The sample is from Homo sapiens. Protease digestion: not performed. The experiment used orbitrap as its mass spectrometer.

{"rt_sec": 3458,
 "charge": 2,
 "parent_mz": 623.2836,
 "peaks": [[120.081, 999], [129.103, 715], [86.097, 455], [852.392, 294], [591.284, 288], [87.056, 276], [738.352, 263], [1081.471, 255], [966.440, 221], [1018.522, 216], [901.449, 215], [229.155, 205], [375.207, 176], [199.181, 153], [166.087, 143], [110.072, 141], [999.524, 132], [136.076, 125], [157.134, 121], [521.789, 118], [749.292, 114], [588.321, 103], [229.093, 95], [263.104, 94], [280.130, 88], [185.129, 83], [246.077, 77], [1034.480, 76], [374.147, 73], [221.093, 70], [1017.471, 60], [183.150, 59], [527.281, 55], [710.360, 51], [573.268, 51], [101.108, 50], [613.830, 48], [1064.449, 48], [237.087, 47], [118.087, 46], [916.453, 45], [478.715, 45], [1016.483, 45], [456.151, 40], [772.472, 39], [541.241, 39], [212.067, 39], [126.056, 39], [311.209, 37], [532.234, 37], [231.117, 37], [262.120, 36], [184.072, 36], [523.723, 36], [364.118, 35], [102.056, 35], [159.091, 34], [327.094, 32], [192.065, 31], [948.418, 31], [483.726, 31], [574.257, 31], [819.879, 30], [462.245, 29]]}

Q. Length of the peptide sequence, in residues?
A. Peptide length = 10 residues.

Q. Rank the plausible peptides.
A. KVM[Oxidation]SEFNNNF
Conf.: 0.99
Not ruled out: n/a

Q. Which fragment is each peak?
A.
* 120.081 = F immonium
* 852.392 = b7
* 591.284 = b5
* 87.056 = N immonium
* 738.352 = b6
* 966.440 = b8
* 375.207 = b3
* 166.087 = y1
* 263.104 = y2-NH3
* 280.130 = y2
* 527.281 = b5-CH4SO
* 710.360 = a6
* 573.268 = b5-H2O
* 101.108 = a1
* 1016.483 = b9-CH4SO
* 311.209 = b3-CH4SO
* 532.234 = b9-NH3²⁺
* 262.120 = y2-H2O
* 364.118 = internal M[Oxidation]SE
* 102.056 = E immonium
* 948.418 = b8-H2O
* 483.726 = b8²⁺
* 574.257 = b5-NH3
* 462.245 = b4

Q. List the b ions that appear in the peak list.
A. b3, b4, b5, b6, b7 and b8.

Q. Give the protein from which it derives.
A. CD63 antigen (CD63, P08962), residues 110 to 119.

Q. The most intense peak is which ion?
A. m/z 120.081, ion F immonium, the immonium ion of phenylalanine.